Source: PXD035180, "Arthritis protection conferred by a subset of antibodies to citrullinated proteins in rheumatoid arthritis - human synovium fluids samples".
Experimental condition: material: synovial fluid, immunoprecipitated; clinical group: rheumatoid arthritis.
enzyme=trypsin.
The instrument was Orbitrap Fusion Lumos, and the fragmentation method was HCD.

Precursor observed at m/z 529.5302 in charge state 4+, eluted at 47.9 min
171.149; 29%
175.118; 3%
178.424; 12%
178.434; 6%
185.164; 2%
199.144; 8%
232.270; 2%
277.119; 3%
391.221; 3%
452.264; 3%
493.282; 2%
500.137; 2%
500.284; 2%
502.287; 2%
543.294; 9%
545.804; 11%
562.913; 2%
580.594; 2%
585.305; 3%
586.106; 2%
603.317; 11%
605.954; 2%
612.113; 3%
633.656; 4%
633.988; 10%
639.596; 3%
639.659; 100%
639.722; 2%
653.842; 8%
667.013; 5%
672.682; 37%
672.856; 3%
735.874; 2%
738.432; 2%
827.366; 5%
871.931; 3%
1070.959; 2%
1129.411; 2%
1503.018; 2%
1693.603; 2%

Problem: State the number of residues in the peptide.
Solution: Peptide length = 17 residues.

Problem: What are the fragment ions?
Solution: y1 175.118, y4 500.284, y8^2+ 502.287, y9^2+ 545.804, y10^2+ 603.317, y11^2+ 653.842, y14^3+ 585.305, y15^3+ 639.659, y16^3+ 672.682, b2 199.144, y6-17 738.432, y8-18^2+ 493.282, a2 171.149

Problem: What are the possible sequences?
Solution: VVYRQYTDSTFRVPVER (confident)

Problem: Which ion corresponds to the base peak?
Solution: Peak at m/z 639.659, assigned y15^3+: the last 15 residues (YRQYTDSTFRVPVER), charge 3+.

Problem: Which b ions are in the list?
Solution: b2.